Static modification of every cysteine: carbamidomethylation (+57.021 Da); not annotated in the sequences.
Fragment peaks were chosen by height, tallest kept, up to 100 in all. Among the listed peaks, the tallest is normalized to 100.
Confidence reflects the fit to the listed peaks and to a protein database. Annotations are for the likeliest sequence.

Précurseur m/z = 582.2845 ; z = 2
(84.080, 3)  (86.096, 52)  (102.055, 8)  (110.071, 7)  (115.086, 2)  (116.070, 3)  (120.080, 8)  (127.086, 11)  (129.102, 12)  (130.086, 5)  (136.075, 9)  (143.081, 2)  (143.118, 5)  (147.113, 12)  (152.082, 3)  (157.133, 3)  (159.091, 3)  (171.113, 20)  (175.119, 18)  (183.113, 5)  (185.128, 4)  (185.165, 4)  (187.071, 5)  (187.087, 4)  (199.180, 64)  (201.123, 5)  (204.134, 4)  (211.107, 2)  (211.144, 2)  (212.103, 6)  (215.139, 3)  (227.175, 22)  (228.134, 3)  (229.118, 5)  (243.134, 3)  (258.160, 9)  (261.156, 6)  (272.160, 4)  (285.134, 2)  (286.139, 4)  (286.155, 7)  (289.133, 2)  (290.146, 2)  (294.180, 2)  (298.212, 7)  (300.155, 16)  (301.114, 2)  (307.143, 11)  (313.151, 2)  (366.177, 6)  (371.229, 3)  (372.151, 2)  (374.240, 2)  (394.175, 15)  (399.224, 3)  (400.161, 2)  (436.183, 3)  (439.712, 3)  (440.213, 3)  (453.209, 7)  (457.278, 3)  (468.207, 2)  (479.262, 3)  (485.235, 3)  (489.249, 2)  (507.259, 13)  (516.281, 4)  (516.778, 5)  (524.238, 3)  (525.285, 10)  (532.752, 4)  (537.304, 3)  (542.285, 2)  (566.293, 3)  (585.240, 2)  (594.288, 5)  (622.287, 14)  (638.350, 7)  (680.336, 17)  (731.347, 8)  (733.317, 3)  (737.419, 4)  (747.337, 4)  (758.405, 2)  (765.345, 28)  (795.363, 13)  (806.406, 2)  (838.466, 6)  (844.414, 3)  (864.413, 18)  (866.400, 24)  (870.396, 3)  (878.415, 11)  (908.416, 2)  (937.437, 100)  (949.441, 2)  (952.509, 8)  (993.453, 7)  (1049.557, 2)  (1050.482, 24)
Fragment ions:
  147.11 y1
  294.18 y2
  479.26 y4
  594.29 y5
  731.35 y6
  366.18 y6^2
  878.42 y7
  439.71 y7^2
  532.75 y8^2
  286.16 b2
  870.40 b7
  129.10 y1-18
  130.09 y1-17
  289.13 y5-17^2
  524.24 y8-17^2
  258.16 a2
  84.08 immonium K-17
  110.07 immonium H
  120.08 immonium F
  159.09 immonium W
  440.21 y7^2 M+1
Interpretation: VWFHDANFK (0.90)
Mods: none
Molecular formula: C57H74N14O13
Precursor mass error: -1.3 ppm
Intensity explained: 14%
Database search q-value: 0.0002
Precursor neutral mass: 1162.554 Da
Order not fixed by the main ion series: A6-N7
Probably co-isolated: IPNTVTYIGGK [z=2] - y2 204.13, b2 211.14, y3 261.16, y4 374.24, y5 537.30, y6 638.35, y7 737.42, y8 838.47, y9 952.51, y10 1049.56

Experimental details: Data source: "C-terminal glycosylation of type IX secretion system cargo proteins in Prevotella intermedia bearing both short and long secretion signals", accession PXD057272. Sample organism: Prevotella intermedia ATCC 25611 = DSM 20706. Digestion was done with trypsin. The mass spectrometer used for acquisition was Orbitrap Fusion Lumos.